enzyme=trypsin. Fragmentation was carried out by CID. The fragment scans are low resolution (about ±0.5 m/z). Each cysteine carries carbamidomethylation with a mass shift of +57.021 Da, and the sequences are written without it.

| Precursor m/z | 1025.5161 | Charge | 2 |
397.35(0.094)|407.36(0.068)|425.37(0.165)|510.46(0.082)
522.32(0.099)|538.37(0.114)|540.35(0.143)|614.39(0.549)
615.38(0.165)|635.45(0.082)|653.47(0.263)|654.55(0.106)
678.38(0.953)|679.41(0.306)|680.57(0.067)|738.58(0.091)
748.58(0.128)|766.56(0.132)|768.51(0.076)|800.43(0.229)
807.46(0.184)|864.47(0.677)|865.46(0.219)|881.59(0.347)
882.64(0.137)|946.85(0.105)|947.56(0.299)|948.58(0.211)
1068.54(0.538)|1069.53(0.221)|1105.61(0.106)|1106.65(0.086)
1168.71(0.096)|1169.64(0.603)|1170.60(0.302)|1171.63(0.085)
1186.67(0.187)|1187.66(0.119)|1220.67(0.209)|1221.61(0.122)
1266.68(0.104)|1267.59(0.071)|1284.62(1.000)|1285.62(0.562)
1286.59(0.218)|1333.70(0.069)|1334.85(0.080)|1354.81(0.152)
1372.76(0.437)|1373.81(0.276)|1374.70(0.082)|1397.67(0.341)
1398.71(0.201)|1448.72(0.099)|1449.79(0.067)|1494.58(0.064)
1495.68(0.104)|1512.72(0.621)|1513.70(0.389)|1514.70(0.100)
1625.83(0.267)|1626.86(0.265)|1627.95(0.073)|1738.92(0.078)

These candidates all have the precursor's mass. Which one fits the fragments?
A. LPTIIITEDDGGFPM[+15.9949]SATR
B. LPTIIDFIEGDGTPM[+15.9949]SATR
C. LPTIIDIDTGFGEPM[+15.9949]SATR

Selected: C, LPTIIDIDTGFGEPM[+15.9949]SATR. How many b and y ions match? 11 for A, 10 for B and 17 for C.

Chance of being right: 99%
Peaks accounted for:
mz,ion
1284.62,y12
678.38,y6
864.47,y8
1512.72,y14
1169.64,y11
1285.62,y12 iso1
1068.54,y10
1372.76,b13
1513.70,y14 iso1
881.59,b8
1397.67,y13
679.41,y6 iso1
1170.60,y11 iso1
1373.81,b13 iso1
1625.83,y15
1626.86,y15 iso1
653.47,b6
1069.53,y10 iso1
865.46,y8 iso1
1398.71,y13 iso1
1186.67,b11
807.46,y7
425.37,b4
1354.81,b13-H2O
882.64,b8 iso1
766.56,b7
748.58,b7-H2O
1187.66,b11 iso1
538.37,b5
654.55,b6 iso1
1495.68,y14-NH3
1266.68,y12-H2O
1168.71,b11-H2O
397.35,a4
738.58,a7
635.45,b6-H2O
510.46,a5
1738.92,y16
407.36,b4-H2O
1494.58,y14-H2O